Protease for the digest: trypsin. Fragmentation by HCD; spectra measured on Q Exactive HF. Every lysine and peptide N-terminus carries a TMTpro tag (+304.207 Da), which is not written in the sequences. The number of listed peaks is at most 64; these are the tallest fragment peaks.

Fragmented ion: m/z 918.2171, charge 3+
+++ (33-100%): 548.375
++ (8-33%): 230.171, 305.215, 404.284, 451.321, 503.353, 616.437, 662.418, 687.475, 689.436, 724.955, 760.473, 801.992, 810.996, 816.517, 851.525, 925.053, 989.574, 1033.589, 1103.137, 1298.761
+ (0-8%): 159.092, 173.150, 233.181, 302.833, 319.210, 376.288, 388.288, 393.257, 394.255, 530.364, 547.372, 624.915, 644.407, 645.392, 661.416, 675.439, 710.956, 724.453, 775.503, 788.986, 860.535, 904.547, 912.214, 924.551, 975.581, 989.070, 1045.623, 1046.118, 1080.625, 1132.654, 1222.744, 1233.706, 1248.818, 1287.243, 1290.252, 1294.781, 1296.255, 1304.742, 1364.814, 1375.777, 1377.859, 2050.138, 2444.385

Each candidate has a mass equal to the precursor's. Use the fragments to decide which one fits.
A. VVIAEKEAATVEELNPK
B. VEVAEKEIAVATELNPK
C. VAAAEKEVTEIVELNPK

VVIAEKEAATVEELNPK, choice A.

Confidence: 0.99
Marked peaks: 451.321 -> y1+, 548.375 -> y2+, 662.418 -> y3+, 775.503 -> y4+, 904.547 -> y5+, 1033.589 -> y6+, 1132.654 -> y7+, 1233.706 -> y8+, 1304.742 -> y9+, 1375.777 -> y10+, 404.284 -> b1+, 503.353 -> b2+, 616.437 -> b3+, 687.475 -> b4+, 816.517 -> b5+, 1248.818 -> b6+, 624.915 -> b6++, 1377.859 -> b7+, 689.436 -> b7++, 724.955 -> b8++, 760.473 -> b9++, 810.996 -> b10++, 860.535 -> b11++, 925.053 -> b12++, 989.574 -> b13++, 1046.118 -> b14++, 1103.137 -> b15++, 530.364 -> y2-H2O+, 644.407 -> y3-H2O+, 645.392 -> y3-NH3+, 801.992 -> b10-H2O++, 851.525 -> b11-H2O++, 376.288 -> a1+, 912.214 -> precursor-H2O+++, 305.215 -> whole tag